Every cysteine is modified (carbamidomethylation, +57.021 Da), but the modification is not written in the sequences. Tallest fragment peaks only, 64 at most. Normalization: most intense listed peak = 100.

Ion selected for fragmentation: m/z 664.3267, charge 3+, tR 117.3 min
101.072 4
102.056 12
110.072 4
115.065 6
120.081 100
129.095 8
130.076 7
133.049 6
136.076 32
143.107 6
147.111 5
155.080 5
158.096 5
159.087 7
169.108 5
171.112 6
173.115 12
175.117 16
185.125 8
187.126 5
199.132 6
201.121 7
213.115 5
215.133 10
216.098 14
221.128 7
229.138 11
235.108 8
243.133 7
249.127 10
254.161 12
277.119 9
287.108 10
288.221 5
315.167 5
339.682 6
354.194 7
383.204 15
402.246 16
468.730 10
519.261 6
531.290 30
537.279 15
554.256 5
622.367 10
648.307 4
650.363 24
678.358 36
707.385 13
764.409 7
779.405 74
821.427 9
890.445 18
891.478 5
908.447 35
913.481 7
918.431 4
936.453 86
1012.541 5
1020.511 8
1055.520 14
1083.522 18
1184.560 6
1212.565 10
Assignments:
175.12	y1 +R
402.25	y3 +NL
531.29	y4 +E
678.36	y5 +F
339.68	y5²⁺
779.41	y6 +T
908.45	y7 +E
1055.52	y8 +F
254.16	b2 +RP
383.20	b3 +E
537.28	b5 +PG
650.36	b6 +L
707.39	b7 +G
354.19	b7²⁺
764.41	b8 +G
821.43	b9 +G
936.45	b10 +D
468.73	b10²⁺
1083.52	b11 +F
1212.57	b12 +E
890.45	y7-H2O
648.31	b13-H2O²⁺
622.37	a6
155.08	internal PG
171.11	internal GL
277.12	internal FE
102.06	immonium E
120.08	immonium F
Leading candidate: RPEPGLGGGDFETFENLR 99%
Precursor mass error: +1.9 ppm
Intensity explained: 69%
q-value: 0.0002
Protein match: Mucin-5B (MUC5B, Q9HC84)
Position in protein: 1348-1365
Measured neutral mass: 1989.958 Da
Peptide ends: one end was not made by the enzyme

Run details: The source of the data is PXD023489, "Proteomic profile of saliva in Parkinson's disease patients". This sample is of Homo sapiens origin. Sample details: material: saliva. The proteins had been digested by trypsin. Spectra were acquired on Q Exactive.